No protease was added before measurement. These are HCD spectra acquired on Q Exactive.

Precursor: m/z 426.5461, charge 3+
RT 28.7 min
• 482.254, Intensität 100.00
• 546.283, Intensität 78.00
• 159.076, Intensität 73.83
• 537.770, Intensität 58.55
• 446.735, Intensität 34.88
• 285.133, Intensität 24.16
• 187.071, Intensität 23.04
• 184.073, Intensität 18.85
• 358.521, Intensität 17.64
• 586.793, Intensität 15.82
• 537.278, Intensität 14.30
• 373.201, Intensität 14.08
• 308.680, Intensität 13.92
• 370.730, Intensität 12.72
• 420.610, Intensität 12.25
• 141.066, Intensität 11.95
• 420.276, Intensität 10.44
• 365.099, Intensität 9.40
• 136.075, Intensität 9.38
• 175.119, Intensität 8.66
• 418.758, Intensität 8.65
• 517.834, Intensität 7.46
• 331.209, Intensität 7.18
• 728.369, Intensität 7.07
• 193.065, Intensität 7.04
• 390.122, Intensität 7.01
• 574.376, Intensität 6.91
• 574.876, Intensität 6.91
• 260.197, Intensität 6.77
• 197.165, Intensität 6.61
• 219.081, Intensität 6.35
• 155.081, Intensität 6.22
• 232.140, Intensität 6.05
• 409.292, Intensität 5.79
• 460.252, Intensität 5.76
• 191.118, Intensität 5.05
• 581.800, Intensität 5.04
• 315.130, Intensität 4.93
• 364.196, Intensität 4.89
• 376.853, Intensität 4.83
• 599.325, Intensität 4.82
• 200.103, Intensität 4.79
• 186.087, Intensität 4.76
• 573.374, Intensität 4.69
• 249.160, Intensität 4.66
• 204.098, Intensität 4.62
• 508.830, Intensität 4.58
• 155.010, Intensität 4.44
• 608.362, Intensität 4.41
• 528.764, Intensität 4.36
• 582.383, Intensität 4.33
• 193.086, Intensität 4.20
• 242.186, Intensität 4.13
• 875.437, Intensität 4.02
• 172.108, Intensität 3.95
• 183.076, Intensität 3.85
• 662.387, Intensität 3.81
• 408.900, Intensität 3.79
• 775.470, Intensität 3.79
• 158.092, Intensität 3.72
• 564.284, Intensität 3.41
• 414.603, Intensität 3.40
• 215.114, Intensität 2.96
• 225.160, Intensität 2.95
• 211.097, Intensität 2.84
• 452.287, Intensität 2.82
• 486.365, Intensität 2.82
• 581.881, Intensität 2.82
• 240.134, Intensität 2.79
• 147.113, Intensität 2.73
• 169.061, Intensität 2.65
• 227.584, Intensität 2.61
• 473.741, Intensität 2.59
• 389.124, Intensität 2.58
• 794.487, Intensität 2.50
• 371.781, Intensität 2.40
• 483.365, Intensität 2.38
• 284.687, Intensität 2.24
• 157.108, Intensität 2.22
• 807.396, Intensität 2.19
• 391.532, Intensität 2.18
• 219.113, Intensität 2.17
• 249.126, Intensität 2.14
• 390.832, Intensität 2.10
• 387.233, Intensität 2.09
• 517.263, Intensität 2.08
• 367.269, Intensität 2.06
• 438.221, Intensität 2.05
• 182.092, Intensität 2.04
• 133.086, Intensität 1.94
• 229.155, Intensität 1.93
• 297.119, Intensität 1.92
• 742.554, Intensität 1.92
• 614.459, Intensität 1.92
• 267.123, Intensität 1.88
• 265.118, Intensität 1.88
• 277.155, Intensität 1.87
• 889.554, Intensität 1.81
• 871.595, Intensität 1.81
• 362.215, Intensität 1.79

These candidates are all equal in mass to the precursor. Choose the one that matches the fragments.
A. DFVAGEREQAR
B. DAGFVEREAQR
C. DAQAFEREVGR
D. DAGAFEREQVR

Option C: DAQAFEREVGR. Compare the matched b and y ions: 2 for A, 4 for B, 12 for C and 6 for D.

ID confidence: high
Annotation:
m/z 157.11: y1-H2O+
m/z 158.09: y1-NH3+
m/z 159.08: a2+
m/z 169.06: b2-H2O+
m/z 172.11: internal AQ-CO
m/z 175.12: y1+
m/z 187.07: b2+
m/z 191.12: internal AF-CO
m/z 200.10: internal AQ
m/z 215.11: y2-NH3+
m/z 219.11: internal AF
m/z 232.14: y2+
m/z 297.12: b3-H2O+
m/z 308.68: y5++
m/z 315.13: b3+
m/z 331.21: y3+
m/z 364.20: y6-H2O++
m/z 373.20: y6++
m/z 438.22: y7-NH3++
m/z 446.74: y7++
m/z 460.25: y4+
m/z 473.74: y8-NH3++
m/z 482.25: y8++
m/z 537.28: y9-H2O++
m/z 537.77: y9-NH3++
m/z 546.28: y9++
m/z 581.80: y10++
m/z 599.33: y5-NH3+
m/z 728.37: y6-NH3+
m/z 875.44: y7-NH3+